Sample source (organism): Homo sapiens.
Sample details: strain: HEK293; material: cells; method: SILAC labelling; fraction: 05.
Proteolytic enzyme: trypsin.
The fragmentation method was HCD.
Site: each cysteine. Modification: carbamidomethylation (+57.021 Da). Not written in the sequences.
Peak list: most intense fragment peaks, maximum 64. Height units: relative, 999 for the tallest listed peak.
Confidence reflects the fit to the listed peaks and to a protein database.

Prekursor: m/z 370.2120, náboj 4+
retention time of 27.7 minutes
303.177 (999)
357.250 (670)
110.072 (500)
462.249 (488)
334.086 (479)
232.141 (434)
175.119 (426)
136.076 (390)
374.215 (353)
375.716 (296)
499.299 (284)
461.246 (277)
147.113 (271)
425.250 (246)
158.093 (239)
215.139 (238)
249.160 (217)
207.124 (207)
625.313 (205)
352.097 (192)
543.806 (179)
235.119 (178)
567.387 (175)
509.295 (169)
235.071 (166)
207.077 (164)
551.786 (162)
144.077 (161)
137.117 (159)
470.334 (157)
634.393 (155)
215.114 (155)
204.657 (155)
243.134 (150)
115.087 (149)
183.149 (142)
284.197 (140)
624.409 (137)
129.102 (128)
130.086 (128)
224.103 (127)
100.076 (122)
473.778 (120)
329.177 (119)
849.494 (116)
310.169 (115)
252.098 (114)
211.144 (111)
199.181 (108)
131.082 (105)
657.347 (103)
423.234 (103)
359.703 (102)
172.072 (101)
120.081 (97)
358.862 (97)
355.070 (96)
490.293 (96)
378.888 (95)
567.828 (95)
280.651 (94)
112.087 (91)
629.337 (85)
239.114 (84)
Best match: LETHIRVPASAAGR
Confidence: high, 99%
Modifications: none; Formula: C63H108N22O19; Precursor error: +1.9 ppm; Cleavages seen: 11 of 13; Source protein: Insulin-like growth factor 2 mRNA-binding protein 1 (IGF2BP1, Q9NZI8); Protein positions: 488-501; Observed mass: 1476.819 Da
Labelled peaks: 110.072 -> immonium H, 112.087 -> immonium R-17, 158.093 -> y1-17, 175.119 -> y1, 215.114 -> y2-17, 215.139 -> a2, 232.141 -> y2, 239.114 -> internal TH, 243.134 -> b2, 303.177 -> y3, 374.215 -> y4, 375.716 -> b6^2, 378.888 -> y11^3, 425.250 -> b7^2, 461.246 -> y5, 473.778 -> b8^2, 490.293 -> y10-18^2, 499.299 -> y10^2, 509.295 -> b9^2, 543.806 -> b10-18^2, 567.828 -> y11^2, 629.337 -> y7, 849.494 -> b7